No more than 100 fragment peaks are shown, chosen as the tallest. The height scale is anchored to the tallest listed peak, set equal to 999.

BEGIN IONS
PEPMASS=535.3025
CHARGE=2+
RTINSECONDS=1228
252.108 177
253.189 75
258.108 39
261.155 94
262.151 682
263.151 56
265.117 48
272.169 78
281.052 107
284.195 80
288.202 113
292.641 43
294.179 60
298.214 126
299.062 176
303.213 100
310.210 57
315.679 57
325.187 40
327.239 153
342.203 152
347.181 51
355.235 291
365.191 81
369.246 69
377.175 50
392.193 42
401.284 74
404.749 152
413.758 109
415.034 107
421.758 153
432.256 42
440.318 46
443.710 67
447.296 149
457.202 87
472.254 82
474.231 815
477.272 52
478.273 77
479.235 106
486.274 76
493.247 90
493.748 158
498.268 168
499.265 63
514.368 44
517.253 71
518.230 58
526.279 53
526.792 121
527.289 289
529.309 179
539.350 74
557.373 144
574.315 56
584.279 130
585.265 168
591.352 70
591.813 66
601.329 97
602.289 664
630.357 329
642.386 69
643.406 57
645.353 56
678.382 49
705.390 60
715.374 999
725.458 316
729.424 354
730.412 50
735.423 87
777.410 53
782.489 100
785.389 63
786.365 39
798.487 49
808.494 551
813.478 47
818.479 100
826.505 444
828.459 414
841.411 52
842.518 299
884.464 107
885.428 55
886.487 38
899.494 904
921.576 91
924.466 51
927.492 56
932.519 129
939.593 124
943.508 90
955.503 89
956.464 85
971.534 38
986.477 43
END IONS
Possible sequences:
1. AVALLQPDSR [0.99]
Molecular formula: C46H80N14O15
Theoretical neutral mass: 1068.5928 Da
Precursor mass error: -2.2 ppm
Bonds covered: 7 of 9
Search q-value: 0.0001
Source protein: Protease DO family protein (MXAN_0934, Q1DDS8)
Taxon: Myxococcus xanthus
Residues whose order the peaks leave open: A1-V2, S9-R10
Fragment annotation: 262.151 -> y2, 377.175 -> y3, 474.231 -> y4, 602.289 -> y5, 715.374 -> y6, 828.459 -> y7, 899.494 -> y8, 355.235 -> b4, 457.202 -> y4-NH3, 584.279 -> y5-H2O, 585.265 -> y5-NH3, 292.641 -> y5-H2O++, 327.239 -> a4, 526.792 -> parent-NH3++, 284.195 -> int. VAL, 298.214 -> int. ALL

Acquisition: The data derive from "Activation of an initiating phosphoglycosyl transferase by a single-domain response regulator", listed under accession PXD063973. Sample organism: Myxococcus xanthus DK 1622. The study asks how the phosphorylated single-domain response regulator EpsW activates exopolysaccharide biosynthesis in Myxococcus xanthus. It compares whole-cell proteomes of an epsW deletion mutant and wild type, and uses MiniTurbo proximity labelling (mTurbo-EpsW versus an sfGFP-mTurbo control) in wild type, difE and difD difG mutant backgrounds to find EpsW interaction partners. Sample conditions: strain: DK1622 background; material: cells. Proteolysis was carried out with trypsin. Instrument: Orbitrap Exploris 480; fragmentation: HCD.